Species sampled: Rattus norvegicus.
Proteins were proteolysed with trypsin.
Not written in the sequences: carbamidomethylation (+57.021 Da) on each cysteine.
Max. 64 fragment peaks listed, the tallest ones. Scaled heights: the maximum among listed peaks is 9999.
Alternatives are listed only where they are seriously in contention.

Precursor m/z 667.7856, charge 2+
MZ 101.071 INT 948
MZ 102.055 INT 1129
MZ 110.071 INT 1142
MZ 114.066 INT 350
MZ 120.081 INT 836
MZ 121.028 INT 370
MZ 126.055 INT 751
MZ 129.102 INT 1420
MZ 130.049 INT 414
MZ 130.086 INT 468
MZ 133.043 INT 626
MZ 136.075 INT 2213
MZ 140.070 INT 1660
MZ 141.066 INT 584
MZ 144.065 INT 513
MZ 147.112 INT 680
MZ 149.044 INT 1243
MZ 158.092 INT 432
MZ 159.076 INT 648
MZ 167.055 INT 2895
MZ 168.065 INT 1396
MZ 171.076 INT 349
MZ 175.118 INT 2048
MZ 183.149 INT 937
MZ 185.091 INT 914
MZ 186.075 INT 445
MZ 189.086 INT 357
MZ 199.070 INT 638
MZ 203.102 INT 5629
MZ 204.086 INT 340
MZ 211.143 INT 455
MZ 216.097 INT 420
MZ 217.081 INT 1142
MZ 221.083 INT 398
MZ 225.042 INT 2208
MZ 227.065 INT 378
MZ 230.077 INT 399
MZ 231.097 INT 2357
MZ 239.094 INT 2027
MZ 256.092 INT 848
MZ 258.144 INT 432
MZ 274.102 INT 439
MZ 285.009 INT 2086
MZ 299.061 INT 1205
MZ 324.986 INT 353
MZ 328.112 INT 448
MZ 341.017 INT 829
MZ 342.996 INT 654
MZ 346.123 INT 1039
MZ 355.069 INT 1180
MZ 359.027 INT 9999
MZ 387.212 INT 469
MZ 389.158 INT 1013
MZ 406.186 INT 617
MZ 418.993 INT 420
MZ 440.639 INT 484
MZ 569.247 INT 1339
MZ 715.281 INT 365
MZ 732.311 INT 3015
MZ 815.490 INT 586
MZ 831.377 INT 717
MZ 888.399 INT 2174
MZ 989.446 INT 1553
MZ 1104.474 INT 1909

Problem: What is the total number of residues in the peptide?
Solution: The peptide is 11 residues long.

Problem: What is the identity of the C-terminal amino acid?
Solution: The residue is arginine (R).

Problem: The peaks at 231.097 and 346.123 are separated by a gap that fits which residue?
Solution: The step is 115.026; aspartate (D) has residue mass 115.027 and matches it.

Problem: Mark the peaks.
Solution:
175.118  y1 +R
406.186  y3 +CA
569.247  y4 +Y
732.311  y5 +Y
831.377  y6 +V
888.399  y7 +G
989.446  y8 +T
1104.474  y9 +D
231.097  b2 +TE
346.123  b3 +D
158.092  y1-NH3
389.158  y3-NH3
715.281  y5-NH3
328.112  b3-H2O
203.102  a2
256.092  int DTG-H2O
258.144  int TGV
274.102  int DTG
102.055  E immonium
133.043  C(cam) immonium
136.075  Y immonium

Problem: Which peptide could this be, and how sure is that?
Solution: TEDTGVYYCAR [almost certain, 99%]

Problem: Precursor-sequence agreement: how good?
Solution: The computed m/z is 667.7877; the error is therefore -3.2 ppm.

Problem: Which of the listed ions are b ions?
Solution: b2 and b3.